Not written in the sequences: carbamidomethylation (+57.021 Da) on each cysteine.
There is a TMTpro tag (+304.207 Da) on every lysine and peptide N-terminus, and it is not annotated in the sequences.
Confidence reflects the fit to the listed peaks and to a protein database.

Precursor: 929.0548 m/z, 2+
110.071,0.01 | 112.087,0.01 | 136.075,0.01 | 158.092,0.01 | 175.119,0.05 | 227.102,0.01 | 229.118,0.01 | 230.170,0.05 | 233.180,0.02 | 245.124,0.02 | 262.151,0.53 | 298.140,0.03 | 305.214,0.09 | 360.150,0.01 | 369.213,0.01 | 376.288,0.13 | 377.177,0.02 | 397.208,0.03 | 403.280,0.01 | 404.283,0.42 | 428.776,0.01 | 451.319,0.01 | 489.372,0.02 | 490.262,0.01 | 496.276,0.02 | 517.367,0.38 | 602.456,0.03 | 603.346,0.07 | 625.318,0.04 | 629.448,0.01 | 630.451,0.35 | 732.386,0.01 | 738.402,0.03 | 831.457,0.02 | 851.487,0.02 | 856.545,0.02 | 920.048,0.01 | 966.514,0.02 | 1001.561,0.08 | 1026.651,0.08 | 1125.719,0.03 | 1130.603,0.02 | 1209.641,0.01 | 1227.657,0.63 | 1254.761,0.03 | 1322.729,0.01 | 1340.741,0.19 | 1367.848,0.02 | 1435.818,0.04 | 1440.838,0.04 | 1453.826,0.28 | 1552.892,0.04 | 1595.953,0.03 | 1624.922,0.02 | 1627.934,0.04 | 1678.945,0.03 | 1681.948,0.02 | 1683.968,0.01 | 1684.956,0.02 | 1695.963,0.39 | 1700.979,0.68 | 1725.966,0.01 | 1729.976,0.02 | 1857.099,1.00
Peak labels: {"175.119": "y1+ +R", "262.151": "y2+ +S", "377.177": "y3+ +D", "490.262": "y4+ +L", "603.346": "y5+ +I", "732.386": "y6+ +E", "831.457": "y7+ +V", "1001.561": "y9+ +AV", "1130.603": "y10+ +E", "1227.657": "y11+ +P", "1340.741": "y12+ +I", "1453.826": "y13+ +I", "404.283": "b1+ +V", "517.367": "b2+ +I", "630.451": "b3+ +I", "856.545": "b5+ +PE", "1026.651": "b7+ +AV", "1125.719": "b8+ +V", "1254.761": "b9+ +E", "1367.848": "b10+ +I", "1595.953": "b12+ +LD", "158.092": "y1-NH3+", "245.124": "y2-NH3+", "360.150": "y3-NH3+", "1209.641": "y11-H2O+", "1322.729": "y12-H2O+", "1435.818": "y13-H2O+", "376.288": "a1+", "489.372": "a2+", "602.456": "a3+", "920.048": "prec-H2O++", "1857.099": "prec+", "227.102": "int(PE)", "229.118": "int(VE)", "298.140": "int(PEA)", "397.208": "int(PEAV)", "496.276": "int(PEAVV)", "625.318": "int(PEAVVE)", "112.087": "Imm-R-NH3", "305.214": "cleaved tag"}
Call: VIIPEAVVEILDSR (0.99)
Formula: C78[13C]7H146N18[15N]2O25
Calculated monoisotopic mass: 1856.0944 Da
Explained intensity: 75%
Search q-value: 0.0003
Protein: Protein arginine N-methyltransferase 3 (PRMT3, A0A9F2QUC6)
Organism: Python bivittatus

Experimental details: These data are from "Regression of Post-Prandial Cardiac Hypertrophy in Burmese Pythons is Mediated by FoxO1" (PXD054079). Organism(s): Python bivittatus. Recorded for this sample: material: heart ventricle tissue; mixed: pooled feeding timepoints (TMT multiplex). The protease used was trypsin. Tandem mass spectra were obtained on Q Exactive HF-X. Charge deconvolution was applied to those fragments whose charge was readable.